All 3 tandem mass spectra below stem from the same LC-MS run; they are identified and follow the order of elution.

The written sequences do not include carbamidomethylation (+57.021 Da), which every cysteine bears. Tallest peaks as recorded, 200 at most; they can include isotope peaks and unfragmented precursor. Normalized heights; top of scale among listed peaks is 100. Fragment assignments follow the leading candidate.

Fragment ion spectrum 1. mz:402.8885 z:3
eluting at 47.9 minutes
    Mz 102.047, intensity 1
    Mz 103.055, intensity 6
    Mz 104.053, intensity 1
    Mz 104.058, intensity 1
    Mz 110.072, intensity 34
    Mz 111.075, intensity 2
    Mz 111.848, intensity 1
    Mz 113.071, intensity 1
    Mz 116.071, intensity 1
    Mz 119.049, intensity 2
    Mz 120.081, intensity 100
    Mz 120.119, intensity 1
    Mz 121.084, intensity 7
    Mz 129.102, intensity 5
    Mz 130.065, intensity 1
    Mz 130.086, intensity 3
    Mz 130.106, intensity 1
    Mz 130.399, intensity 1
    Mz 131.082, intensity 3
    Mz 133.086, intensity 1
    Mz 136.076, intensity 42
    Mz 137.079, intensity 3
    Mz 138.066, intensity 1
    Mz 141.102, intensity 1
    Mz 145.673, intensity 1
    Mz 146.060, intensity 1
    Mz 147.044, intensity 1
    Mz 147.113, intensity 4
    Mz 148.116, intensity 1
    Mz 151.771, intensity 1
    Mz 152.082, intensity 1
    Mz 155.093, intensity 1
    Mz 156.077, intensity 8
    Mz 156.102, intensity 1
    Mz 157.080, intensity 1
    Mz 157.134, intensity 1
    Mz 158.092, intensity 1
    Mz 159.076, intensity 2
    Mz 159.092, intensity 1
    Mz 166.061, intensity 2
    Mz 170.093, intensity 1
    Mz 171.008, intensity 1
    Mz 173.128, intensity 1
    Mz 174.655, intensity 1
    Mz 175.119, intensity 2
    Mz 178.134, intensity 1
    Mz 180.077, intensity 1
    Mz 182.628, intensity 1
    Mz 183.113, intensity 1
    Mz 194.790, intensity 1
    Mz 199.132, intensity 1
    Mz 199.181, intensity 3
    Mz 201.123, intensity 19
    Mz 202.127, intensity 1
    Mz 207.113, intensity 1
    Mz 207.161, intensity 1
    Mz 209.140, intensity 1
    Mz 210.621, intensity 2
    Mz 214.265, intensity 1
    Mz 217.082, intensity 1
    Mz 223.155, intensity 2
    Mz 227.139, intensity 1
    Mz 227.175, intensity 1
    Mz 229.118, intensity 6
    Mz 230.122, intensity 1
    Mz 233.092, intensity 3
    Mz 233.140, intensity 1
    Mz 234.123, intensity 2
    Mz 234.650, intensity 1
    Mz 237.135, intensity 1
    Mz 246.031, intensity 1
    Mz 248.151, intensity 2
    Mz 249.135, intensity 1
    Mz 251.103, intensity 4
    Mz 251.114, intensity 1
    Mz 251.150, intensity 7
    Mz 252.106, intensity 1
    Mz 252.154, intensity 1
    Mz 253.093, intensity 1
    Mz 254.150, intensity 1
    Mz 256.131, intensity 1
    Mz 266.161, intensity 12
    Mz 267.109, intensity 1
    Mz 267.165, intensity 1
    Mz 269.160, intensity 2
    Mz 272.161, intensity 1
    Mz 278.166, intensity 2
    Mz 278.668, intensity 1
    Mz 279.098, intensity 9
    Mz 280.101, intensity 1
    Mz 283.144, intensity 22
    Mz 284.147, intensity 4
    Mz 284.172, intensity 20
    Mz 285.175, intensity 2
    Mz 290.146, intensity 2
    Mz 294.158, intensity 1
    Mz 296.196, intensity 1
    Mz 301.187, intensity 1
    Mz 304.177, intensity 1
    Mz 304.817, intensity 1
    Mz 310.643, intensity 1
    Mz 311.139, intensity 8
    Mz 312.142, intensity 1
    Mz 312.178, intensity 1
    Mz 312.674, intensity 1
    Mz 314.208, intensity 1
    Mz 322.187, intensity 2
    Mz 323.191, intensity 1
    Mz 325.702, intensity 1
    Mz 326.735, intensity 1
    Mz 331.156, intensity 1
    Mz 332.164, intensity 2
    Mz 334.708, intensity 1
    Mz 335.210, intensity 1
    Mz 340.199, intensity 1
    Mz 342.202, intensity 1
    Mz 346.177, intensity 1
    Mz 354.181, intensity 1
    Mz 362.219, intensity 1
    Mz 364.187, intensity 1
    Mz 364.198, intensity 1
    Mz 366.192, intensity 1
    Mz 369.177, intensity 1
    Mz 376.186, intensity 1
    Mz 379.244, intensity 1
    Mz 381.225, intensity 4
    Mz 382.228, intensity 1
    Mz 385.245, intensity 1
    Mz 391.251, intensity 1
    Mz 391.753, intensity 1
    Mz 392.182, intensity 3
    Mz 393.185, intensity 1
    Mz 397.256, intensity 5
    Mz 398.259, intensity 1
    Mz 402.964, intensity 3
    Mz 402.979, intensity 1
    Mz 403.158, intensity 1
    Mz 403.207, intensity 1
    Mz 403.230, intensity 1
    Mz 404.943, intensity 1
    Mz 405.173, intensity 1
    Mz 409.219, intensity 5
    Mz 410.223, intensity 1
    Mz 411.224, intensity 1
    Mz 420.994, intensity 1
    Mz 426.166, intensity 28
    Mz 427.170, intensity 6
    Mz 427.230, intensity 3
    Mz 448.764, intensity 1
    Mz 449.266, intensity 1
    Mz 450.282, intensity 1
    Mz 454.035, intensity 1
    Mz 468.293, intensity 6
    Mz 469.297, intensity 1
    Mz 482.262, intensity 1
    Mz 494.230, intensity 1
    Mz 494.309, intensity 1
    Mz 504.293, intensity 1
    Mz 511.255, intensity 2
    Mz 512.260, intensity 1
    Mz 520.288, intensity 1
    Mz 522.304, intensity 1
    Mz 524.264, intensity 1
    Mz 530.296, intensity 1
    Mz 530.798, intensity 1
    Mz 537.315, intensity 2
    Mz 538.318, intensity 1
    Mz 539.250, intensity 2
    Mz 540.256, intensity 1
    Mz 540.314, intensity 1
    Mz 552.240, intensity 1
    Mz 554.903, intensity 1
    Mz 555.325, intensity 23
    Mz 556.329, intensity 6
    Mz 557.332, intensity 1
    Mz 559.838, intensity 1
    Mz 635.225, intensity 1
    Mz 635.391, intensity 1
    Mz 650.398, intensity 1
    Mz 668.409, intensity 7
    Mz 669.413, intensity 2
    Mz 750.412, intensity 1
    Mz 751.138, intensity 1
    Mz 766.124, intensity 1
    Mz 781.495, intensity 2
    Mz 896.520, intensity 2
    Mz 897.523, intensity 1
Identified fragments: 147.113 y1 +K | 284.172 y2 +H | 397.256 y3 +L | 199.132 y3(2+) | 468.293 y4 +A | 234.650 y4(2+) | 555.325 y5 +S | 278.166 y5(2+) | 668.409 y6 +I | 334.708 y6(2+) | 781.495 y7 +L | 391.251 y7(2+) | 896.520 y8 +D | 448.764 y8(2+) | 530.296 y9(2+) +Y | 311.139 b2 +FY | 426.166 b3 +D | 539.250 b4 +L | 129.102 y1-H2O | 130.086 y1-NH3 | 266.161 y2-H2O | 379.244 y3-H2O | 450.282 y4-H2O | 537.315 y5-H2O | 269.160 y5-H2O(2+) | 650.398 y6-H2O | 325.702 y6-H2O(2+) | 283.144 a2 | 511.255 a4 | 131.082 int(SA-CO) | 159.076 int(SA) | 173.128 int(IS-CO) | 183.113 int(IS-H2O) | 199.181 int(LI-CO) | 201.123 int(IS) | 223.155 int(LH-CO) | 227.175 int(LI) | 229.118 int(DL) | 251.103 int(YD-CO) | 251.150 int(LH) | 254.150 int(ISA-H2O) | 272.161 int(ISA) | 279.098 int(YD) | 296.196 int(LIS-H2O) | 314.208 int(LIS) | 322.187 int(ALH) | 342.202 int(DLI) | 385.245 int(LISA) | 392.182 int(YDL) | 409.219 int(SALH) | 110.072 H immonium | 120.081 F immonium | 136.076 Y immonium | 111.075 H immonium M+1 | 121.084 F immonium M+1 | 130.106 y1-H2O M+1 | 137.079 Y immonium M+1 | 148.116 y1 M+1 | 202.127 int(IS) M+1 | 230.122 int(DL) M+1 | 252.106 int(YD-CO) M+1 | 252.154 int(LH) M+1 | 267.165 y2-H2O M+1 | 278.668 y5(2+) M+1 | 280.101 int(YD) M+1 | 284.147 a2 M+1 | 285.175 y2 M+1 | 312.142 b2 M+1 | 323.191 int(ALH) M+1 | 335.210 y6(2+) M+1 | 393.185 int(YDL) M+1 | 398.259 y3 M+1 | 410.223 int(SALH) M+1 | 411.224 int(SALH) M+2 | 427.170 b3 M+1 | 449.266 y8(2+) M+1 | 469.297 y4 M+1 | 512.260 a4 M+1 | 530.798 y9(2+) M+1 | 538.318 y5-H2O M+1 | 540.256 b4 M+1 | 556.329 y5 M+1 | 557.332 y5 M+2 | 669.413 y6 M+1 | 897.523 y8 M+1
ID: FYDLISALHK [firm, 99%]
PTMs: none | Bonds covered: 9 of 9

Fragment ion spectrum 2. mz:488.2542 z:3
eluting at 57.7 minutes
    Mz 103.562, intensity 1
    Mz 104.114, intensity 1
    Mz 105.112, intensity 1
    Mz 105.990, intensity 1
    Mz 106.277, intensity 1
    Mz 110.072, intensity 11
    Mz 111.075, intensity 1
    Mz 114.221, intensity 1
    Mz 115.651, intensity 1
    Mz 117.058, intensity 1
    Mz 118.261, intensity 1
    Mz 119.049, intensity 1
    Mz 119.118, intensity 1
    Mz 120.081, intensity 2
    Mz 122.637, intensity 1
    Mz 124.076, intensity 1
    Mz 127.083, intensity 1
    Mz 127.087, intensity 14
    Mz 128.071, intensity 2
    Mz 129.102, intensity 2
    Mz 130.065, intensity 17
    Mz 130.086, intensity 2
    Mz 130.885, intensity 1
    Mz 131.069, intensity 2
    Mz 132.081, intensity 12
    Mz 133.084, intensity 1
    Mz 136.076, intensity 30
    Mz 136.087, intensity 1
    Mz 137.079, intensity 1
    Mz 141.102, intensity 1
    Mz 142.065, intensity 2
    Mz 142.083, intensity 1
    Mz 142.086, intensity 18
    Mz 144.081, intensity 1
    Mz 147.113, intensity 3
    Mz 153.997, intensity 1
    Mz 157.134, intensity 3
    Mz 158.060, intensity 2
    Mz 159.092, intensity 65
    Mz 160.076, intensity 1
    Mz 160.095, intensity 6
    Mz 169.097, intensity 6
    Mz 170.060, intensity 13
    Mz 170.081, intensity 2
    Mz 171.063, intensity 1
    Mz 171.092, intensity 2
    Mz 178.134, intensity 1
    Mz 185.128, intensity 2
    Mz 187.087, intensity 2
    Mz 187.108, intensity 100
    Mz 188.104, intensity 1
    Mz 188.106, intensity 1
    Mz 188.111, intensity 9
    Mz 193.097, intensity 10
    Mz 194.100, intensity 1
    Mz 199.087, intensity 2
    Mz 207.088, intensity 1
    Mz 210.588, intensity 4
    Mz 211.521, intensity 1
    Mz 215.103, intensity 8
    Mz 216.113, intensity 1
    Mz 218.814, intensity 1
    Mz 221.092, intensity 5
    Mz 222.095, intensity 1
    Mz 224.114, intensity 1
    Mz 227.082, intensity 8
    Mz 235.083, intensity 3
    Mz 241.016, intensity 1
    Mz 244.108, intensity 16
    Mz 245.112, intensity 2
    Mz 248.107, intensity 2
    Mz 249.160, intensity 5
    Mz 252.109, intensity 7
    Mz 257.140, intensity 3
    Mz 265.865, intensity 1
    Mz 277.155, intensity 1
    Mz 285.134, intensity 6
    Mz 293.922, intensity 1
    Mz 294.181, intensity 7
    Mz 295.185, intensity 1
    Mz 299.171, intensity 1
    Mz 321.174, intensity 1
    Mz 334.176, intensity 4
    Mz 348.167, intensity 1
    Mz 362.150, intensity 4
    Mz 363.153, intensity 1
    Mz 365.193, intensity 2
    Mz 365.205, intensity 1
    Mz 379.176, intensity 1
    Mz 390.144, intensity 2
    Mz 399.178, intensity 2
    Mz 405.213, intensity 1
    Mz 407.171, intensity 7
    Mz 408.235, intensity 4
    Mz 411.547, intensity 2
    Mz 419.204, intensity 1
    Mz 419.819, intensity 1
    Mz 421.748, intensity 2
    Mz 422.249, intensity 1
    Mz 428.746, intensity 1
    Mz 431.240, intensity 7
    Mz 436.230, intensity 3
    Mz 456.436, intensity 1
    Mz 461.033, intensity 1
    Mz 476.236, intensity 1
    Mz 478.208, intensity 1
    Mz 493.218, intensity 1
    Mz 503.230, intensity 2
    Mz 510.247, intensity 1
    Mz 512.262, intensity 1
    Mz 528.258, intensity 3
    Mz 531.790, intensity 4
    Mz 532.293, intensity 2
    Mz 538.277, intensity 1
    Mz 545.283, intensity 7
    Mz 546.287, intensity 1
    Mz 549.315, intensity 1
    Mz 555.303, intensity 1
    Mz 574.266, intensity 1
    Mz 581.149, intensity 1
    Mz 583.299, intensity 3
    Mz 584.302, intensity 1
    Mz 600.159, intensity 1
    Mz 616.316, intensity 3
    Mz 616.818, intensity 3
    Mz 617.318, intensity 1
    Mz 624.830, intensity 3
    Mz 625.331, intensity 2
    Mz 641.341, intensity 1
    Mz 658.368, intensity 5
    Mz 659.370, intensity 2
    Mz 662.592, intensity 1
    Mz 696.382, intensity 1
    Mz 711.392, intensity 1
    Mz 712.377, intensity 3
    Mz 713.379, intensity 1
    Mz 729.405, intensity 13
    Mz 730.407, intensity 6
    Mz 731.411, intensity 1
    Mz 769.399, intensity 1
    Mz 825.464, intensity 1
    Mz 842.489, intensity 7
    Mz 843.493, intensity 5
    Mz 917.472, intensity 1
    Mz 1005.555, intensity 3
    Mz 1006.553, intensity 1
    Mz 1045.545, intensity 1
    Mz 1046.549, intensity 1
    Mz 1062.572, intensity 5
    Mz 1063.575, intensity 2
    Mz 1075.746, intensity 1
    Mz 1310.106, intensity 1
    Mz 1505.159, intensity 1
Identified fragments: 147.113 y1 +K | 294.181 y2 +F | 431.240 y3 +H | 545.283 y4 +N | 658.368 y5 +L | 729.405 y6 +A | 365.205 y6(2+) | 842.489 y7 +I | 421.748 y7(2+) | 1005.555 y8 +Y | 1062.572 y9 +G | 531.790 y9(2+) | 624.830 y10(2+) +W | 215.103 b2 +DV | 129.102 y1-H2O | 130.086 y1-NH3 | 277.155 y2-NH3 | 528.258 y4-NH3 | 641.341 y5-NH3 | 321.174 y5-NH3(2+) | 712.377 y6-NH3 | 825.464 y7-NH3 | 1045.545 y9-NH3 | 616.316 y10-NH3(2+) | 187.108 a2 | 157.134 int(IA-CO) | 185.128 int(IA) | 193.097 int(GY-CO) | 216.113 int(WG-CO) | 221.092 int(GY) | 224.114 int(NH-CO) | 244.108 int(WG) | 252.109 int(NH) | 257.140 int(HF-CO) | 285.134 int(HF) | 299.171 int(ALN) | 334.176 int(GYI) | 365.193 int(LNH) | 399.178 int(NHF) | 405.213 int(GYIA) | 407.171 int(WGY) | 436.230 int(ALNH) | 512.262 int(LNHF) | 110.072 H immonium | 120.081 F immonium | 136.076 Y immonium | 159.092 W immonium | 111.075 H immonium M+1 | 137.079 Y immonium M+1 | 160.095 W immonium M+1 | 188.111 a2 M+1 | 194.100 int(GY-CO) M+1 | 222.095 int(GY) M+1 | 245.112 int(WG) M+1 | 295.185 y2 M+1 | 422.249 y7(2+) M+1 | 532.293 y9(2+) M+1 | 546.287 y4 M+1 | 616.818 y10-NH3(2+) M+1 | 617.318 y10-NH3(2+) M+2 | 625.331 y10(2+) M+1 | 659.370 y5 M+1 | 713.379 y6-NH3 M+1 | 730.407 y6 M+1 | 731.411 y6 M+2 | 843.493 y7 M+1 | 1006.553 y8 M+1 | 1046.549 y9-NH3 M+1 | 1063.575 y9 M+1
ID: DVWGYIALNHFK [firm, 99%]
PTMs: none | Bonds covered: 10 of 11

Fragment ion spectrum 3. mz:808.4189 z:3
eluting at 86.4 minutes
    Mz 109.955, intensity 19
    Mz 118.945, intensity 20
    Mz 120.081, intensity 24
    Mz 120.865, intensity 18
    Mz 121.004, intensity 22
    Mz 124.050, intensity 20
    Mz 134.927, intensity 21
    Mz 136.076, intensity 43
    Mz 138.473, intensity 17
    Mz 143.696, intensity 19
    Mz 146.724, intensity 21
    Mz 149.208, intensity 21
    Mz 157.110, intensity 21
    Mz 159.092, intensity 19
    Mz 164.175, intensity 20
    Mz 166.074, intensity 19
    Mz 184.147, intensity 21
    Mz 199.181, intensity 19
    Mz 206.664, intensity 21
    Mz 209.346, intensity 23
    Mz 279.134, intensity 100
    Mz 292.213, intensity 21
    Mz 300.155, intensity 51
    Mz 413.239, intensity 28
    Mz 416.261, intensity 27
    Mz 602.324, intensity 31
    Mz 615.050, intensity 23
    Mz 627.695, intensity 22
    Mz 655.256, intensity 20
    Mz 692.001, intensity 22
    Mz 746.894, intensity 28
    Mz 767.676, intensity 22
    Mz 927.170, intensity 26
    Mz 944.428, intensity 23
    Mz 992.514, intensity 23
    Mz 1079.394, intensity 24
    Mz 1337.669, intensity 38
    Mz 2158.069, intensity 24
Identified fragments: 416.261 y3 +QLR | 602.324 y5 +AD | 992.514 y8 +YNL | 300.155 b3 +ADI | 413.239 b4 +L | 120.081 F immonium | 136.076 Y immonium
ID: ADILLLDNIDSFTYNLADQLR [good, 90%]
PTMs: none | Bonds covered: 5 of 20

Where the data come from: Organism(s): Escherichia coli. E. coli K-12 lysate SEC-fractionated, crosslinked with DSS, pooled, reduced/alkylated, LysC/trypsin digested, SCX and hSAX fractionated; nano-RP C18 50 cm LC, Q Exactive HF (or Fusion Lumos), top10 stepped-HCD, precursors z=3-6. Digestion was done with trypsin.